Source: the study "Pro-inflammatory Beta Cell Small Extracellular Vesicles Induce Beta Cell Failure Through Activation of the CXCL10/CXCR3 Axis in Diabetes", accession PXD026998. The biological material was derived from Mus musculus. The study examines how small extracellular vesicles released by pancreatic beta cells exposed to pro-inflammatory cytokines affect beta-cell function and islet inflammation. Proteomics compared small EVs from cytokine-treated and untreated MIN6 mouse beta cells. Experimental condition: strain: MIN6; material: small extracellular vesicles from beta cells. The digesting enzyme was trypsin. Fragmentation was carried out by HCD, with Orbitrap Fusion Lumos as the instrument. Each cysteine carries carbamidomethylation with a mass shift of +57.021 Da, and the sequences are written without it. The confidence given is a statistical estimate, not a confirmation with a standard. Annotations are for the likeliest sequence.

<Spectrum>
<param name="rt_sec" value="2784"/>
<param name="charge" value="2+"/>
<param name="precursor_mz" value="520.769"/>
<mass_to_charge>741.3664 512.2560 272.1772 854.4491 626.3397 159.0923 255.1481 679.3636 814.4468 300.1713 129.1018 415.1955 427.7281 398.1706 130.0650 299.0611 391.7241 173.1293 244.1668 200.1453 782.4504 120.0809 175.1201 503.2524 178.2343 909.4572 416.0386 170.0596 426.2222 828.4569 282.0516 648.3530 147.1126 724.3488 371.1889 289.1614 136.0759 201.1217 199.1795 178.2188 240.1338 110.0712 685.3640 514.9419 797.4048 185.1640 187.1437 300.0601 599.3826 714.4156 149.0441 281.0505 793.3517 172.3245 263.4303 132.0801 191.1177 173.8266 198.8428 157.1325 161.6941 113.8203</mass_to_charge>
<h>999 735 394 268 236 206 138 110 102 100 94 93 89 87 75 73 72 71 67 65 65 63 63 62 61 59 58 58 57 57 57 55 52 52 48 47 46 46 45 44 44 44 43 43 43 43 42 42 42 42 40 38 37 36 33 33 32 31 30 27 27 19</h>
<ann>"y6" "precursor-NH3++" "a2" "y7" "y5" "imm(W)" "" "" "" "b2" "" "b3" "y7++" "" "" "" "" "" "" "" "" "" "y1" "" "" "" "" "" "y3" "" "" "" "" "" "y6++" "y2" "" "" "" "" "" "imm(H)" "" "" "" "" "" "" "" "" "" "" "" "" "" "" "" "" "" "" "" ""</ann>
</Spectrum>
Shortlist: {"WLDLSHNR": "99%"}
PTMs: none
Calculated monoisotopic mass: 1039.5199 Da
Bonds covered: 6 of 7
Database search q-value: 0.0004
Order not fixed by the main ion series: L4-S5